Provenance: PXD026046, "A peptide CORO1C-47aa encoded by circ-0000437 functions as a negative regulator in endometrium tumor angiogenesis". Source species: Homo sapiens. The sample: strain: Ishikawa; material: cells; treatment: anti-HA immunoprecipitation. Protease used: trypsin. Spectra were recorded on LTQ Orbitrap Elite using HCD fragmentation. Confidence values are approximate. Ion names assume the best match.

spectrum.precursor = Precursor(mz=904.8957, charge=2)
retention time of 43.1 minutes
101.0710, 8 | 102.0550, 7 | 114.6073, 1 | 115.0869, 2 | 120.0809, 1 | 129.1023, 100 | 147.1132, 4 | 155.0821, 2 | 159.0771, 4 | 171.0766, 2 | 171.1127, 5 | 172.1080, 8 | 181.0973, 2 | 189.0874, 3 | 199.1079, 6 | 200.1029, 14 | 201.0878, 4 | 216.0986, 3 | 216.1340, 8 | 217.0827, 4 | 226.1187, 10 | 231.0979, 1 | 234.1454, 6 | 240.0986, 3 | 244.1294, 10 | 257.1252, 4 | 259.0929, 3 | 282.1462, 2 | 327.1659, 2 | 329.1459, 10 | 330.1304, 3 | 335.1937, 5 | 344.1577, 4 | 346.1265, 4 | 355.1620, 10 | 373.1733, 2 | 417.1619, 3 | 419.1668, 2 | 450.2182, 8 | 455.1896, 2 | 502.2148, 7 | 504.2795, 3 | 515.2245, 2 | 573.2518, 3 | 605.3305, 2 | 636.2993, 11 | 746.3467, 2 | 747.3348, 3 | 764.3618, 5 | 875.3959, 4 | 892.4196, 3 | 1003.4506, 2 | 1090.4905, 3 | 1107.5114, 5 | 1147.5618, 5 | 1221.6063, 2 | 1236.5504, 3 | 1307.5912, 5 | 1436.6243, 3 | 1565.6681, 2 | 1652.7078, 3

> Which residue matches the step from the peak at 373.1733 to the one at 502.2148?
Measured gap 129.0415 versus residue mass 129.0426: a match to glutamate (E).

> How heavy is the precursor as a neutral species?
Subtract 1.00728 from the m/z and multiply the result by 2: 1807.777 Da.

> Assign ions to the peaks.
147.11 y1 +K; 234.15 y2 +S; 335.19 y3 +T; 450.22 y4 +D; 636.30 y5 +W; 764.36 y6 +Q; 892.42 y7 +Q; 1107.51 y9 +SQ; 1236.55 y10 +E; 1307.59 y11 +A; 1436.62 y12 +E; 1565.67 y13 +E; 1652.71 y14 +S; 244.13 b2 +[Carbamidomethyl]-VS; 373.17 b3 +E; 502.21 b4 +E; 573.25 b5 +A; 746.35 y6-H2O; 747.33 y6-NH3; 875.40 y7-NH3; 1003.45 y8-NH3; 1090.49 y9-NH3; 226.12 b2-H2O; 355.16 b3-H2O; 129.10 a1; 216.13 a2; 171.08 int TS-H2O; 189.09 int TS; 201.09 int EA; 216.10 int SQ; 217.08 int SE; 231.10 int EE-CO; 257.13 int QQ; 259.09 int EE; 330.13 int EEA; 344.16 int SQQ; 346.13 int SEE; 417.16 int SEEA; 101.07 Q immonium; 102.06 E immonium

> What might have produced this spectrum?
[Carbamidomethyl]-VSEEAESQQQWDTSK
Confidence in the match: fairly confident, 90%

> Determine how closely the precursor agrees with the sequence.
Theory gives m/z 904.9003; the error is then -5.1 ppm.

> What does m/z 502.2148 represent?
m/z 502.2148 is due to b4, that is, the first 4 residues (VSEE), charge 1+.

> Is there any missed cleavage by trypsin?
None present.

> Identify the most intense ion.
m/z 129.1023 = a1; the first residue (V), charge 1+, minus CO.